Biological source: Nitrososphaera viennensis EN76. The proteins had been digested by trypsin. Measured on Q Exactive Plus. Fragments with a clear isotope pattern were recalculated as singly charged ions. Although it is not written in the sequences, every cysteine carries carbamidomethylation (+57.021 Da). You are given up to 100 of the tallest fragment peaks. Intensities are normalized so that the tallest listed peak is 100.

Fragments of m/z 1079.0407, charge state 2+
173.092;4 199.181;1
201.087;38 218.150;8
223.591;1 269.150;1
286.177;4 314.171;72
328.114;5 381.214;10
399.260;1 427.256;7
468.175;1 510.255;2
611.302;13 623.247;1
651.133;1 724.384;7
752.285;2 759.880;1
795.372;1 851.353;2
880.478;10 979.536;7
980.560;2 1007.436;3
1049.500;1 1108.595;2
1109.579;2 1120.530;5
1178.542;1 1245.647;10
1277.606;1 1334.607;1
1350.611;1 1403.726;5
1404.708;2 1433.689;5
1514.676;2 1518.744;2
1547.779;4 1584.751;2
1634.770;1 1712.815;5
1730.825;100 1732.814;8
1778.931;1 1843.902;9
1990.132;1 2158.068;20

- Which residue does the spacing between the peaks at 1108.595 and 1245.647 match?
  The step is 137.052; histidine (H) has residue mass 137.059 and matches it.

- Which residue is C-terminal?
  Lysine, K.

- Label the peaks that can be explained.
  173.09 [a2] | 201.09 [b2] | 218.15 [y2] | 286.18 [a3] | 314.17 [b3] | 328.11 [internal-PDD] | 381.21 [y3] | 399.26 [a4] | 427.26 [b4] | 510.26 [y4] | 611.30 [y5] | 724.38 [y6] | 759.88 [y14^2+] | 880.48 [y8] | 979.54 [y9] | 1049.50 [b10] | 1108.60 [y10] | 1178.54 [b11] | 1245.65 [y11] | 1277.61 [b12] | 1334.61 [b13] | 1403.73 [y13] | 1433.69 [b14] | 1518.74 [y14] | 1712.82 [y16-H2O] | 1730.83 [y16] | 1843.90 [y17]

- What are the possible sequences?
  AEILPDDGTHEVGVITEYAK - very strong

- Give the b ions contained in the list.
  b2, b3, b4, b10, b11, b12, b13 and b14.

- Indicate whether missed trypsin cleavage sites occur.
  There are none.

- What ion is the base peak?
  Ion: y16. m/z: 1730.825. Corresponds to the last 16 residues (PDDGTHEVGVITEYAK), charge 1+.